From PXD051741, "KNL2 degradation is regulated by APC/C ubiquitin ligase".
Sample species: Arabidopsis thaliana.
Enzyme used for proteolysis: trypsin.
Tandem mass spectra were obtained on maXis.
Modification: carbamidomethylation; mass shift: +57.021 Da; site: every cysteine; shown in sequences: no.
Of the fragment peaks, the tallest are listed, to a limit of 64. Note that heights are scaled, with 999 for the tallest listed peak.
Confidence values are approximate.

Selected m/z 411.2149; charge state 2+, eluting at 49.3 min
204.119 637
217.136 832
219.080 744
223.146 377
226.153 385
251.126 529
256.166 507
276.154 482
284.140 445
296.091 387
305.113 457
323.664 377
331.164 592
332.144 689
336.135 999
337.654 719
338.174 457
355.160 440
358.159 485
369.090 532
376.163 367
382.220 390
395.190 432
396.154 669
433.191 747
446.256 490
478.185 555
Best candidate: PFMGIEK
Confidence: leaning
Neutral mass: 820.415 Da
Annotation: y2+ 276.154; y4+ 446.256; b3+ 376.163; b4+ 433.191; b3-H2O+ 358.159; a2+ 217.136; internal FMG 336.135